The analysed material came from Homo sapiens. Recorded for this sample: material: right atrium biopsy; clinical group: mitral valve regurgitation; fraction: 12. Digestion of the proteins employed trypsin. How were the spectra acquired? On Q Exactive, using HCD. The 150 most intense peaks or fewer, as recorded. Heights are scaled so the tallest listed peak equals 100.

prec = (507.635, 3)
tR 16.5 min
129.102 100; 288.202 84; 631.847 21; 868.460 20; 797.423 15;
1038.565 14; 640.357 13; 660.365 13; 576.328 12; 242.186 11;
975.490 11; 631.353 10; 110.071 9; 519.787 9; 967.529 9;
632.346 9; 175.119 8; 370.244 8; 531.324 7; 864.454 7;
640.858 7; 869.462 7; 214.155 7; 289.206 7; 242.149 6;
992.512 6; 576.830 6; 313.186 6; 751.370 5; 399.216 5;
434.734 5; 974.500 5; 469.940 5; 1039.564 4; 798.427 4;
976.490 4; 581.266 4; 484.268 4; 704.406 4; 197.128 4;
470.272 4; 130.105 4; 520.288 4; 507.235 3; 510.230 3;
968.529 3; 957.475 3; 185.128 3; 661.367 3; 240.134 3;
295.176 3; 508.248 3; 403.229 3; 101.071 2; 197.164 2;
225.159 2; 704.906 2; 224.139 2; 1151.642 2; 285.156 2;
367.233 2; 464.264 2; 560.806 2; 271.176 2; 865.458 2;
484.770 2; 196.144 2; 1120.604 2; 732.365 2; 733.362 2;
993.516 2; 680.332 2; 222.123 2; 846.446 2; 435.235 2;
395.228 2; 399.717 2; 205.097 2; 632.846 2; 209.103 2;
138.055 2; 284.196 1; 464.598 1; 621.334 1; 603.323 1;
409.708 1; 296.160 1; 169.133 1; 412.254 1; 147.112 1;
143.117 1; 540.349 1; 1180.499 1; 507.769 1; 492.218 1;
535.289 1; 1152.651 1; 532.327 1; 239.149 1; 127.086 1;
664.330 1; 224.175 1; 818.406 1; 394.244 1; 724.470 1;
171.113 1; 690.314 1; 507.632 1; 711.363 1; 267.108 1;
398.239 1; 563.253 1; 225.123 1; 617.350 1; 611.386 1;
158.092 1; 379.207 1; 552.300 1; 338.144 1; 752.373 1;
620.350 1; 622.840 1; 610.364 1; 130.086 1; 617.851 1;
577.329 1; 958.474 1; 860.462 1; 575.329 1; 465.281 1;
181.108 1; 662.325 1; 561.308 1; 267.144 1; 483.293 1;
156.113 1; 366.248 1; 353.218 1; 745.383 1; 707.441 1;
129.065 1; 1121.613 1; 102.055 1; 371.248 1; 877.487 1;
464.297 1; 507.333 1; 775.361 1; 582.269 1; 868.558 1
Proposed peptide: LKQLAVAHEKDIR
Confidence: 99%
Formula: C67H117N21O19 | Explained intensity: 62% | Protein match: Electron transfer flavoprotein-ubiquinone oxidoreductase, mitochondrial (ETFDH, Q16134) | Precursor neutral mass: 1519.883 Da
Peaks accounted for:
immonium Q 101.07
immonium E 102.06
immonium H 110.07
AV-CO internal 143.12
y1-NH3 158.09
AV internal 171.11
y1 175.12
AH-CO internal 181.11
LA internal 185.13
AH internal 209.10
QL-CO internal 214.16
b2-H2O 224.18
b2-NH3 225.16
QL internal 242.15
b2 242.19
HE internal 267.11
y2-NH3 271.18
LAV internal 284.20
y2 288.20
y2 13C 289.21
QLA internal 313.19
AHE internal 338.14
b3-NH3 353.22
b3 370.24
b3 13C 371.25
AVAH internal 379.21
y6++ 399.22
y6++ 13C 399.72
y3 403.23
QLAV internal 412.25
y7++ 434.73
y7++ 13C 435.24
y12+++ 469.94
y12+++ 13C 470.27
y8++ 484.27
y8++ 13C 484.77
prec+++ 507.63
HEKD internal 510.23
y9++ 519.79
y9++ 13C 520.29
y4 531.32
y4 13C 532.33
y10++ 576.33
y10++ 13C 576.83
y10++ 13C2 577.33
b11++ 617.35
b11++ 13C 617.85
y11-H2O++ 631.35
y11-NH3++ 631.85
y11-NH3++ 13C 632.35
y11-NH3++ 13C2 632.85
y11++ 640.36
y11++ 13C 640.86
y5 660.37
y5 13C 661.37
y12++ 704.41
y12++ 13C 704.91
b7-NH3 707.44
b7 724.47
y6 797.42
y6 13C 798.43
y7 868.46
y7 13C 869.46
y8 967.53
y8 13C 968.53
y9 1038.57
y9 13C 1039.56
y10 1151.64
y10 13C 1152.65